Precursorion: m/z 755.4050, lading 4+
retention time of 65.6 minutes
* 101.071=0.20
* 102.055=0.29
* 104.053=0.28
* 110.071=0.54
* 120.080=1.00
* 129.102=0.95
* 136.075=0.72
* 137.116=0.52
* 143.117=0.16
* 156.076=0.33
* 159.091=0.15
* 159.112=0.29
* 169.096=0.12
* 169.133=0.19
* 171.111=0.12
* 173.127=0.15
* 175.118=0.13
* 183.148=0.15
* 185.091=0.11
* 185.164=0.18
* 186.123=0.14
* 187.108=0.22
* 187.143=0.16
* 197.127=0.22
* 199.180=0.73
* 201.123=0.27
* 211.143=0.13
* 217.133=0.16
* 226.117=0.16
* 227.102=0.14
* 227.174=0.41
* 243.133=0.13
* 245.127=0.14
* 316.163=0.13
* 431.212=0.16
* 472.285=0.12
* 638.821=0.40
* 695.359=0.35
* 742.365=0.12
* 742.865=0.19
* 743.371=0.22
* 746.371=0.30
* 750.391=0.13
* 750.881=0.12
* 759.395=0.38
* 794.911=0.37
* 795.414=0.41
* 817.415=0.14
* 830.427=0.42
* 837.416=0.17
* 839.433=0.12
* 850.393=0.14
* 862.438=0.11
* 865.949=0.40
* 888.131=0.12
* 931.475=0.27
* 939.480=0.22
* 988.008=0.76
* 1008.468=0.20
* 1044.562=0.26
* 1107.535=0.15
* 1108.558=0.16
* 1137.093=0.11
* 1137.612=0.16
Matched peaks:
y1 +R: 175.118
y4 +ISP: 472.285
y11 2+: 638.821
y12 2+ +I: 695.359
y13 2+ +Q: 759.395
y14 2+ +A: 794.911
y15 2+ +A: 830.427
y16 2+ +A: 865.949
y17 2+ +F: 939.480
y18 2+ +P: 988.008
y24 3+: 888.131
b2 +LL: 227.174
y13-H2O 2+: 750.391
y13-NH3 2+: 750.881
a2: 199.180
int(PFA): 316.163
imm Q: 101.071
imm E: 102.055
imm F: 120.080
y14 2+ M+1: 795.414
Rank 1: LLEFNQGKLPFAAAQIGNSFRNEISPR at M+1
P(correct): 0.85
Other contenders: anything else, 0.15
Elemental formula: C136H213N39O39
Calculated monoisotopic mass: 3016.5883 Da
Bonds covered: 12 of 26
Source protein: Glycine--tRNA ligase (GARS1, P41250)
Position in protein: 311-337
Protein's organism: Homo sapiens
Observed mass: 3017.591 Da (M+1 peak)
Residues the ladder does not order: F4-L9, G17-E23, I24-P26

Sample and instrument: The sample material stems from Homo sapiens. The study combines limited proteolysis with SILAC to find proteins whose conformation differs between the non-tumorigenic breast epithelial cell line MCF-10A and the breast cancer cell line MCF-7. Lysates from the two labelled cell lines were mixed and digested either with proteinase K then trypsin, or with trypsin alone. MCF-7 versus MCF-7 mixes served as a null control. The sample: material: cell lysate; method: SILAC, Q Exactive; silac pair: MCF-10A vs MCF-7. Enzyme: trypsin. Fragmentation | HCD.